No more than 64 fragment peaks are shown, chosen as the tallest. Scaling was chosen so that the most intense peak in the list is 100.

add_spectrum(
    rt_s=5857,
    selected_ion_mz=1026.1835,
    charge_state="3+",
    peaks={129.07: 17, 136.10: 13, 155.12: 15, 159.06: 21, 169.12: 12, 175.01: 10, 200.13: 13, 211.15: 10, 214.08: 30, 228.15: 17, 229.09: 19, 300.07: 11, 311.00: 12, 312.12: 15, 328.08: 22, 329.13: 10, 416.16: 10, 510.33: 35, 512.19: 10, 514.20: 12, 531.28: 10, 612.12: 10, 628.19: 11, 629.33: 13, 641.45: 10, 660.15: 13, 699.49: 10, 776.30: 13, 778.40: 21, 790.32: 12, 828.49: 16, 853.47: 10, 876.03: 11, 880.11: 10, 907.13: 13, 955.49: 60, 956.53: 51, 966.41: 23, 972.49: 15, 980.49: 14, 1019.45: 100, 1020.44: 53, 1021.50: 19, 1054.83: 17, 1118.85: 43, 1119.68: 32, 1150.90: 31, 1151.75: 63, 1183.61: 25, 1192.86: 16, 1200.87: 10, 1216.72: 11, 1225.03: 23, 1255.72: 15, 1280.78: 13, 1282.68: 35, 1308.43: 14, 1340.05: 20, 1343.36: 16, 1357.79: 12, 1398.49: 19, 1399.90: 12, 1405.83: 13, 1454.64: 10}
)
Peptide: VNNADDFPNLFRQVQAEVPGSPIFVM[Oxidation]R
Confidence: 90%
Molecular formula: C137H210N38O41S | Calculated monoisotopic mass: 3075.5236 Da | Mass error: +1.6 ppm | Intensity explained: 40% | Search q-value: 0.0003 | Protein: Acetyl-CoA carboxylase 1 (Acaca, Q5SWU9) | Protein's organism: Mus musculus | Observed mass: 3075.529 Da
Explained peaks:
y9 1019.45
y25³⁺ 955.49
y9+i 1020.44
y9²⁺ 510.33
y20²⁺ 1150.90
b2 214.08
y21²⁺ 1225.03
b3 328.08
y6 778.40
y23²⁺ 1340.05
y15-H2O²⁺ 828.49
b6 629.33
b7 776.30
b5 514.20
b3-NH3 311.00
a3 300.07
b6-NH3 612.12
y3²⁺ 211.15
b15²⁺ 880.11
y1 175.01

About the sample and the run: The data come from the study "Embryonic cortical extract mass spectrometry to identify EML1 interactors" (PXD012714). The sample under study is from Mus musculus. The sample: strain: Swiss; material: embryonic cerebral cortex lysate; time: embryonic day 13.5; extract: Strep-Tactin pull-down, on-bead tryptic digest. Peptides were produced with trypsin as the protease. Peptides were fragmented with HCD and the spectra were recorded on Orbitrap Fusion. Fragment m/z values are accurate only to about 0.5.